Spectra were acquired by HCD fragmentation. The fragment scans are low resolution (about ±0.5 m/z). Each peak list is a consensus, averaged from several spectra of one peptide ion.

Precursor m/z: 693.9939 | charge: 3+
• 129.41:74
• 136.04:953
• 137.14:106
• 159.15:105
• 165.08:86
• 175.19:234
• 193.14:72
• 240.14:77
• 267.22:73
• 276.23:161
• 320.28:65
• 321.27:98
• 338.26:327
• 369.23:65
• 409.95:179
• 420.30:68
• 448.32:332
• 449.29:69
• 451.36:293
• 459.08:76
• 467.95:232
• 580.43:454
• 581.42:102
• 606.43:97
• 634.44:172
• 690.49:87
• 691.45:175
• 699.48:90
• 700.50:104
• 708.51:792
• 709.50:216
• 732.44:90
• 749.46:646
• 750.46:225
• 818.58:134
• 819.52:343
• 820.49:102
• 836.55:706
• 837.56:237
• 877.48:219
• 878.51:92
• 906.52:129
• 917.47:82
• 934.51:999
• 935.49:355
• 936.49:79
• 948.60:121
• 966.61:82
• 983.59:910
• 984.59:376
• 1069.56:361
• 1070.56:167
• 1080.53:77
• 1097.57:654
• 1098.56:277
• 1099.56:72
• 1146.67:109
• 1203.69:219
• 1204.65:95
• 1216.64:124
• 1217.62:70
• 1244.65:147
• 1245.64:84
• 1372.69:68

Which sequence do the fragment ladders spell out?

With m/z 693.9939 and charge 3+, the precursor has a neutral mass of 2078.960 Da.

y ladder, read from the C-terminal end, beginning with water plus a proton (19.018):
y1 175.19: +156.17 = R
y2 338.26: +163.07 = Y
y3 451.36: +113.10 = L/I
y4 580.43: +129.07 = E
y5 708.51: +128.08 = K/Q
y6 836.55: +128.04 = K/Q
y7 983.59: +147.04 = F
y8 1146.67: +163.08 = Y
y9 1203.69: +57.02 = G
How far from the last y ion to MH+? 876.28 = a gap that this step does not resolve

b ions, from the N-terminus, starting at a proton (1.007):
b 448.32: +447.31 = a gap that this step does not resolve
b 634.44: +186.12 = W
b 749.46: +115.02 = D
b 877.48: +128.02 = K/Q
b 934.51: +57.03 = G
b 1097.57: +163.06 = Y
b 1244.65: +147.08 = F
b 1372.69: +128.04 = K/Q

Putting the steps together: <447.31>WD(K/Q)GYF(K/Q)(K/Q)ELYR. This is not a full sequence. Each L may be isoleucine.

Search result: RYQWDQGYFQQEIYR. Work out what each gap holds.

447.31 Da is RYQ, whose residues add up to 447.223.
Its calculated mass is 2078.960 Da, and the precursor gives 2078.960.

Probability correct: 0.99
What each peak is: Imm-Y (136.04), Imm-W (159.15), y1 (175.19), y2-NH3 (321.27), y2 (338.26), a3 (420.30), b3 (448.32), b3 iso1 (449.29), y3 (451.36), b7++ (467.95), y4 (580.43), y4 iso1 (581.42), a4 (606.43), b4 (634.44), y5-H2O (690.49), y5-NH3 (691.45), y5 (708.51), y5 iso1 (709.50), b5-NH3 (732.44), b5 (749.46), b5 iso1 (750.46), y6-H2O (818.58), y6-NH3 (819.52), y6-NH3 iso1 (820.49), y6 (836.55), y6 iso1 (837.56), b6 (877.48), b6 iso1 (878.51), b7-NH3 (917.47), b7 (934.51), b7 iso1 (935.49), y7 (983.59), y7 iso1 (984.59), b8-NH3 (1080.53), b8 (1097.57), b8 iso1 (1098.56), y8 (1146.67), y9 (1203.69), y9 iso1 (1204.65), b9 (1244.65), b9 iso1 (1245.64), b10 (1372.69)